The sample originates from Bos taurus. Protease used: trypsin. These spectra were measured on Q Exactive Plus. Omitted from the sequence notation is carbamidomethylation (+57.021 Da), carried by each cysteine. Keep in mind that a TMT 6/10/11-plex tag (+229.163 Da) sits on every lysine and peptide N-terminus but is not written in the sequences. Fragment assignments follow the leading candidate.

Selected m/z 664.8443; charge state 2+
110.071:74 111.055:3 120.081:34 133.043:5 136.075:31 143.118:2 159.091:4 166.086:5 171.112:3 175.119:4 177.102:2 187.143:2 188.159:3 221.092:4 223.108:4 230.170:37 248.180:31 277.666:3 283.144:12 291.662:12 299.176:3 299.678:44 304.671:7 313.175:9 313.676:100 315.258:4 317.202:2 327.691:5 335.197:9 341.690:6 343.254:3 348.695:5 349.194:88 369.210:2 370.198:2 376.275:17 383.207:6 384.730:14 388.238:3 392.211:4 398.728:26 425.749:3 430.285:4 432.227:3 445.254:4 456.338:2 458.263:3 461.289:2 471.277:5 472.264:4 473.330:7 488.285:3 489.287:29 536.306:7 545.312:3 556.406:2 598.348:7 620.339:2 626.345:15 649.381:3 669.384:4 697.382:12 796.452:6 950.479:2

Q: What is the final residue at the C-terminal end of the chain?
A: Phenylalanine, i.e. F.

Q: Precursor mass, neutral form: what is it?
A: 1327.674 Da, i.e. (m/z − 1.00728) × 2.

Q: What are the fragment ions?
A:
166.09 → y1
223.11 → y2
388.24 → b2
489.29 → b3
626.35 → b4
697.38 → b5
349.19 → b5++
796.45 → b6
398.73 → b6++
472.26 → b7++
471.28 → b3-H2O
461.29 → a3
598.35 → a4
669.38 → a5
143.12 → int. AV-CO
171.11 → int. AV
221.09 → int. YG
110.07 → imm H
120.08 → imm F
136.08 → imm Y
230.17 → whole tag

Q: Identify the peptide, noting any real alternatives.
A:
#1 GTTHAVFYGF | 99%